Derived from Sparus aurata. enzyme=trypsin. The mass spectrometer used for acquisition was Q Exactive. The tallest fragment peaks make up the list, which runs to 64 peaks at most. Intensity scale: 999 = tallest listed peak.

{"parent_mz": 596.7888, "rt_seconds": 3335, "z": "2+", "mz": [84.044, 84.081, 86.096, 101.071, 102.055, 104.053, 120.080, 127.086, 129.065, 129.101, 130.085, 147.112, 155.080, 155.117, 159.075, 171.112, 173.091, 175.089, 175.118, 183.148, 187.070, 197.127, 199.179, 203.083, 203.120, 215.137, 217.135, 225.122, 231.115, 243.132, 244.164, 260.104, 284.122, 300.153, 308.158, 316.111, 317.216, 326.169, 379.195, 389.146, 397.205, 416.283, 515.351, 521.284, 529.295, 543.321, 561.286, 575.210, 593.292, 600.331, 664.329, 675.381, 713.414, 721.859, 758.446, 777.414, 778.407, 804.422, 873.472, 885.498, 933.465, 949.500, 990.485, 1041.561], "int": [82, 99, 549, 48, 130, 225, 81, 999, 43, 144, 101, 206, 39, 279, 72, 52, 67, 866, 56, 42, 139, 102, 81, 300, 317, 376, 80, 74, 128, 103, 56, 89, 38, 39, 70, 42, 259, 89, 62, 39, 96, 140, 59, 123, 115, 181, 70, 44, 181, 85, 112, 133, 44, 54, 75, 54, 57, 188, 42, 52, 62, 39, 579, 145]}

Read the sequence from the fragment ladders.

The neutral mass calculated from the precursor m/z 596.7888 and charge 2+ is 1191.563 Da.

The y ions, taken from the C-terminus, build up from water plus a proton (19.018):
y1 147.112: +128.094 = K
y3 317.216: +170.104 = maybe A + V, or G + L/I; order not shown
y4 416.283: +99.067 = V
y5 515.351: +99.068 = V
y6 675.381: +160.030 = C(+57.02)
y7 804.422: +129.041 = E
y8 933.465: +129.043 = E
y9 990.485: +57.020 = G
End of the y ladder to MH+: 202.09 = maybe A + M, or T + T; order not shown

Start at 1.007 (a proton) and follow the b series from the N-terminus:
b2 203.083: +202.076 = maybe A + M, or D + S, or T + T; order not shown
b3 260.104: +57.021 = G
b4 389.146: +129.042 = E

Together the steps give {202.076}GEEC(cam)VV{170.104}K, with each open stretch written as its mass.

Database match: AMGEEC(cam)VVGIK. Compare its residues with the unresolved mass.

202.076 Da is AM, whose residues add up to 202.078.
170.104 Da is GI, whose residues add up to 170.106.
Total: 1191.563 Da calculated, 1191.563 Da from the precursor.

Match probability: 99%
Ion assignments: 147.112 is y1 +K; 317.216 is y3 +GI; 416.283 is y4 +V; 515.351 is y5 +V; 675.381 is y6 +C(cam); 804.422 is y7 +E; 933.465 is y8 +E; 990.485 is y9 +G; 203.083 is b2 +AM; 260.104 is b3 +G; 389.146 is b4 +E; 129.101 is y1-18; 130.085 is y1-17; 175.089 is a2; 159.075 is GE-28 internal; 171.112 is GI internal; 187.070 is GE internal; 316.111 is GEE internal; 84.044 is immonium E-18; 84.081 is immonium K-17; 86.096 is immonium L/I; 102.055 is immonium E; 104.053 is immonium M
Probable second peptide in the scan: VMLGETNPADSKPGTIR (3+), giving 175.118 is y1; 231.115 is b2; 543.321 is y5; 758.446 is y7; 873.472 is y8; 1041.561 is y10